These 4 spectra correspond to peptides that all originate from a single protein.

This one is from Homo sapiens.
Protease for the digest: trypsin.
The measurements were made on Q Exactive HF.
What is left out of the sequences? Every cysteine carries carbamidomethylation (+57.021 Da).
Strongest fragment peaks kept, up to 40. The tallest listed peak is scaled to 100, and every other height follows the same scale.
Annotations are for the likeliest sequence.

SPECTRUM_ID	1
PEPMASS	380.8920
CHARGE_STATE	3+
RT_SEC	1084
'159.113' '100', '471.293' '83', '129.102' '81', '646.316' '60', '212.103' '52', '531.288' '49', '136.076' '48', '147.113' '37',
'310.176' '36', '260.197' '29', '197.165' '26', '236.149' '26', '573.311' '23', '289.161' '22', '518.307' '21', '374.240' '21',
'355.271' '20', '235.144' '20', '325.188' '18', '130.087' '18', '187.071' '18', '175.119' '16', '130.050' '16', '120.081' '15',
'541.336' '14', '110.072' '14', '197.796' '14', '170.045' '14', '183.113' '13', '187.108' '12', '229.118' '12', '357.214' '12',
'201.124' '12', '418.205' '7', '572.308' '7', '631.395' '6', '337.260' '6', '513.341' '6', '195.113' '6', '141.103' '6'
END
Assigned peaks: 147.113 y1, 260.197 y2, 374.240 y3, 471.293 y4, 236.149 y4++, 355.271 b3, 541.336 b5, 129.102 y1-H2O, 130.087 y1-NH3, 357.214 y3-NH3, 337.260 b3-H2O, 513.341 a5, 325.188 int. PNL
Peptide: KIIEGEPNLK - 99%

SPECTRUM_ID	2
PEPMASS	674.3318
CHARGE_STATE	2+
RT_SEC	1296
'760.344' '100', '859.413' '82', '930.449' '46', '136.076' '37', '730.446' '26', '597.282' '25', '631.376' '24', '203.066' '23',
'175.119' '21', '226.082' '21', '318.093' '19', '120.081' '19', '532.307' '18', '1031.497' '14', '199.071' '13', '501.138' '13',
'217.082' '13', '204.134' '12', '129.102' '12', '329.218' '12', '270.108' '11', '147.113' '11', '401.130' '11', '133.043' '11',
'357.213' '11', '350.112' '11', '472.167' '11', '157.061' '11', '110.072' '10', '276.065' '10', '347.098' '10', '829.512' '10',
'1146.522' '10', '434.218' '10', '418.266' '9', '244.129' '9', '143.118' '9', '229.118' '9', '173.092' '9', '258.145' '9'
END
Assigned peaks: 147.113 y1, 204.134 y2, 418.266 y4, 532.307 y5, 631.376 y6, 730.446 y7, 829.512 y8, 129.102 y1-H2O, 357.213 y7-NH3++, 226.082 b2-H2O, 501.138 b4-H2O, 133.043 imm. C(cam)
Peptide: ENCDVVVNTLGK - 99%

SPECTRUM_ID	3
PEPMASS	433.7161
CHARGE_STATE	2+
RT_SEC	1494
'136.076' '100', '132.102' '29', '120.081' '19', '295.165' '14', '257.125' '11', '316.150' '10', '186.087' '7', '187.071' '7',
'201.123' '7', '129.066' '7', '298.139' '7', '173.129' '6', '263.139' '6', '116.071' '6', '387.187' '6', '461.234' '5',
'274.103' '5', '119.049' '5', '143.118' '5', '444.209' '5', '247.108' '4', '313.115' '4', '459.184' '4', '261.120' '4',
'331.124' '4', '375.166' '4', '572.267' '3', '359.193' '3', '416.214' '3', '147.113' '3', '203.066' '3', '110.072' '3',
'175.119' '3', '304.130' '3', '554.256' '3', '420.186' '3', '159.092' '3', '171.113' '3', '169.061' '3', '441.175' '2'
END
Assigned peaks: 132.102 y1, 295.165 y2, 201.123 b2, 316.150 b3, 387.187 b4, 444.209 b5, 572.267 b6, 298.139 b3-H2O, 554.256 b6-H2O, 173.129 a2, 359.193 a4, 416.214 a5, 129.066 int. AG, 186.087 int. GQ, 187.071 int. DA, 203.066 int. SD, 257.125 int. AGQ, 274.103 int. SDA, 331.124 int. SDAG, 420.186 int. AGQY, 136.076 imm. Y
Peptide: LSDAGQYL - 99%

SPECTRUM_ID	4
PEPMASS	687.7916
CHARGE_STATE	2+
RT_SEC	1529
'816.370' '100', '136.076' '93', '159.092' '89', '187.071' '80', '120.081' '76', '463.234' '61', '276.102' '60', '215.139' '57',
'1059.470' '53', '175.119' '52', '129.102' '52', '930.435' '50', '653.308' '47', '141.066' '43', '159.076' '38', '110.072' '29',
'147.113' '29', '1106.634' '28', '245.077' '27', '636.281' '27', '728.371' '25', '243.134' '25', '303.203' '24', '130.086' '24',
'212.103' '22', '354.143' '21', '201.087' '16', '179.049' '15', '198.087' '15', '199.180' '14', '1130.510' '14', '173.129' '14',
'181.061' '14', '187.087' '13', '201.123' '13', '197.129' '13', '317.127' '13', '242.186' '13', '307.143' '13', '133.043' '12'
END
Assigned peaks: 147.113 y1, 303.203 y3, 463.234 y4, 653.308 y5, 816.370 y6, 1059.470 y8, 187.071 b2, 129.102 y1-H2O, 130.086 y1-NH3, 636.281 y5-NH3, 159.076 a2, 245.077 int. DE, 317.127 int. CGV, 354.143 int. YW(kyn), 133.043 imm. C(cam), 136.076 imm. Y, 159.092 imm. W
Peptide: ADEGWYW(kyn)CGVK - 90%

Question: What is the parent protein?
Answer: Polymeric immunoglobulin receptor (PIGR, P01833).

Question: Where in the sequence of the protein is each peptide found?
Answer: LSDAGQYL (212-219), ENCDVVVNTLGK (277-288), KIIEGEPNLK (456-465), ADEGWYWCGVK (537-547).

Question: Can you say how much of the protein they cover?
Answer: Sequence coverage is 5% (41 of 764 residues).